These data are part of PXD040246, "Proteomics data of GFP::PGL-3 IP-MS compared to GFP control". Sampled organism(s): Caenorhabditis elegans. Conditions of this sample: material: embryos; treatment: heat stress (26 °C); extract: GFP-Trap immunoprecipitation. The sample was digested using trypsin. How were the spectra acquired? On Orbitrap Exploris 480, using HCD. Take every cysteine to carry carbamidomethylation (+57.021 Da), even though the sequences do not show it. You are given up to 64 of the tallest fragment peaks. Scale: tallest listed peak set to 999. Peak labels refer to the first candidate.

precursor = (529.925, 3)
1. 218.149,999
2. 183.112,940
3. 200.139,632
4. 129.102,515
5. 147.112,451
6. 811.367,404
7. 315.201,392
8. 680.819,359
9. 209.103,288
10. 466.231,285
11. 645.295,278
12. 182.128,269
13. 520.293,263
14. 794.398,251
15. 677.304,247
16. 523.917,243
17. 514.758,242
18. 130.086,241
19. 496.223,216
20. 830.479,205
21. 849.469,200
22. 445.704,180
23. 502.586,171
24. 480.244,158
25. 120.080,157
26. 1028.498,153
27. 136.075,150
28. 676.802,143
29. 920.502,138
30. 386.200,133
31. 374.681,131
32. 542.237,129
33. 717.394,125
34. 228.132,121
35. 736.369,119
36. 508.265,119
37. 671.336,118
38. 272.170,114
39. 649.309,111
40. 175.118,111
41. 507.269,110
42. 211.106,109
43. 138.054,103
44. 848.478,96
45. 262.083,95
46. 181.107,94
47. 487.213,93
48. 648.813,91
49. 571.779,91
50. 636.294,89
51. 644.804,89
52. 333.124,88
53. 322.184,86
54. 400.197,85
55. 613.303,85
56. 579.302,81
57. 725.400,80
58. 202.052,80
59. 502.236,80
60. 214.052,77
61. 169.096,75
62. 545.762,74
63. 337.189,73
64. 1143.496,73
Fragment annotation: y1 +K (147.112), y2 +A (218.149), y4 +FD (480.244), y5 +V (579.302), y7 +NT (794.398), y8^2 +H (466.231), y9 +P (1028.498), y9^2 (514.758), y10^2 +N (571.779), y11^2 +M[Oxidation] (645.295), y12^2 +A (680.819), b2 +QV (228.132), y1-H2O (129.102), y1-NH3 (130.086), y11-H2O^2 (636.294), y12-CH4SO^2 (648.813), b2-NH3 (211.106), b5-H2O (542.237), b8-H2O^2 (445.704), b9-H2O^2 (496.223), b10-H2O^2 (545.762), b12-H2O^2 (676.802), a2 (200.139), prec-H2O^3 (523.917), internal-M[Oxidation]N (262.083), immonium F (120.080), y12-CH4SO^2+i (649.309)
ID: QVAM[Oxidation]NPHNTVFDAK
Conf.: very strong, 99%
Mods: oxidation on M4; Elemental formula: C68H106N20O22S; Intensity explained: 52%; Bonds covered: 10 of 13; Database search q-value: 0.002; Source protein: Heat shock protein hsp-1 (hsp-1, P09446); Residues: 58-71; Protein's organism: Caenorhabditis elegans; Precursor neutral mass: 1586.753 Da; Cleavage: one end was not made by the enzyme